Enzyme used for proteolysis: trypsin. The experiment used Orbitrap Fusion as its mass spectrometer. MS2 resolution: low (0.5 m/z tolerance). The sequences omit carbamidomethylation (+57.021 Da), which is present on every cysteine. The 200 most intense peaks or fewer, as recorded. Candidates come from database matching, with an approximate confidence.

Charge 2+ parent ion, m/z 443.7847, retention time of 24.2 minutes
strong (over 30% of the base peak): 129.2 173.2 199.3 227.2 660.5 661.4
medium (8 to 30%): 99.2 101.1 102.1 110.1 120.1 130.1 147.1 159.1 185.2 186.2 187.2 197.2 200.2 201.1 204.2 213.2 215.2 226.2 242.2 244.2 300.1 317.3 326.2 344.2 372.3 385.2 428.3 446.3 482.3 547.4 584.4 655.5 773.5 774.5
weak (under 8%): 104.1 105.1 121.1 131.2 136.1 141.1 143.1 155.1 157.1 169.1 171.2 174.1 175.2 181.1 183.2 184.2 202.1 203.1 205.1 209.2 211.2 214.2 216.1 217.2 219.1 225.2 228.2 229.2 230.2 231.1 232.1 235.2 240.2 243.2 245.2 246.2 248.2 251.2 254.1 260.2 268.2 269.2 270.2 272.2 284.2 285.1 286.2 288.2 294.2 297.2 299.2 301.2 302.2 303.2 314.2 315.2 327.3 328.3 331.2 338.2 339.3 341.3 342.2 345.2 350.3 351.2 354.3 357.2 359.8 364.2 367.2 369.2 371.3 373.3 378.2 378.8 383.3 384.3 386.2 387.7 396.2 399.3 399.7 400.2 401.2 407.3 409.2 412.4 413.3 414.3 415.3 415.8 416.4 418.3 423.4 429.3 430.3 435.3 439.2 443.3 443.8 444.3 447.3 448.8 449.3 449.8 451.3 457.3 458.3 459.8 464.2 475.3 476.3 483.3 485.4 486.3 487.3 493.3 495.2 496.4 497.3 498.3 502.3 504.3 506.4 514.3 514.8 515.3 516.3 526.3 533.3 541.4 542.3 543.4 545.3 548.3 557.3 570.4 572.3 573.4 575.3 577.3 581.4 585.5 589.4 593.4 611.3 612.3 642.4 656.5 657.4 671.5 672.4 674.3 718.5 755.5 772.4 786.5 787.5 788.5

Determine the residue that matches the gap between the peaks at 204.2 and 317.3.
The separation is 113.1, consistent with leucine or isoleucine (L/I) at residue mass 113.1.

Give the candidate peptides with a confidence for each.
IILTELGK
Match confidence: very high

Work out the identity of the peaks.
147.1 = y1 +K, 204.2 = y2 +G, 317.3 = y3 +L, 446.3 = y4 +E, 547.4 = y5 +T, 660.5 = y6 +L, 773.5 = y7 +I, 227.2 = b2 +II, 129.2 = y1-H2O, 187.2 = y2-NH3, 428.3 = y4-H2O, 209.2 = b2-H2O, 199.3 = a2, 655.5 = a6, 447.3 = y4+i, 548.3 = y5+i, 661.4 = y6+i, 774.5 = y7+i

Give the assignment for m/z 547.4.
At m/z 547.4: y5, corresponding to the last 5 residues (TELGK), charge 1+.